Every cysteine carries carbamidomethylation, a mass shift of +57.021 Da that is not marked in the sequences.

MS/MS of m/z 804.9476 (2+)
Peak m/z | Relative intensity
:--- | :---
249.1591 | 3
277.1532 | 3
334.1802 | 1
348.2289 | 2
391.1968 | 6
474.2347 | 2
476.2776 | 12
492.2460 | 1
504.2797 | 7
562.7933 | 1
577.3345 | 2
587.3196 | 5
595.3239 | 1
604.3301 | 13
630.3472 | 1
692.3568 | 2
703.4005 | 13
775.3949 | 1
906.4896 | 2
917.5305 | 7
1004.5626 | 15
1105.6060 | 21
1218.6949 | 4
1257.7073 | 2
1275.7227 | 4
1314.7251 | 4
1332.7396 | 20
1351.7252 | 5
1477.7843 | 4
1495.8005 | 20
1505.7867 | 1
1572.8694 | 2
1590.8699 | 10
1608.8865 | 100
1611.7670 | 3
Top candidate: IYGGLTSK(hib)VQESLK
P(correct): 90%
Modified residues: hydroxyisobutyrylation on K8; Chemical formula: C72H121N17O24; Theoretical neutral mass: 1607.8770 Da; Error: +2.2 ppm; Backbone bonds with an ion: 10 of 13; Protein: Programmed cell death 6-interacting protein (Pdcd6ip, Q9WU78); Taxon: Mus musculus; Measured neutral mass: 1607.881 Da; Order not shown by the fragments: E11-K14
Ions assigned: 249.16 [a2], 277.15 [b2], 334.18 [b3], 391.20 [b4], 476.28 [y4], 504.28 [b5], 587.32 [b6-H2O], 604.33 [y5], 692.36 [b7], 703.40 [y6], 906.49 [b8], 917.53 [y7], 1004.56 [y8], 1105.61 [y9], 1218.69 [y10], 1257.71 [y11-H2O], 1275.72 [y11], 1314.73 [y12-H2O], 1332.74 [y12], 1477.78 [y13-H2O], 1495.80 [y13], 1608.89 [precursor]

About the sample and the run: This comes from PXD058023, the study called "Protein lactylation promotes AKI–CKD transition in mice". The sample comes from Mus musculus. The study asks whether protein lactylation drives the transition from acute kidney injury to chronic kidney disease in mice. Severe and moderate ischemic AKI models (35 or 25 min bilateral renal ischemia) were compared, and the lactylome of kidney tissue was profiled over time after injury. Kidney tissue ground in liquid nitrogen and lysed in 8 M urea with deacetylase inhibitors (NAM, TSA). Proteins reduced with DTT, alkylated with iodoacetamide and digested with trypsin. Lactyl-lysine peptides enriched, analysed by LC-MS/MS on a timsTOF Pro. Sample conditions: material: kidney. The protease here was trypsin. Measurements were performed with timsTOF Pro as the instrument. Note that fragments of known charge are reported as if singly charged.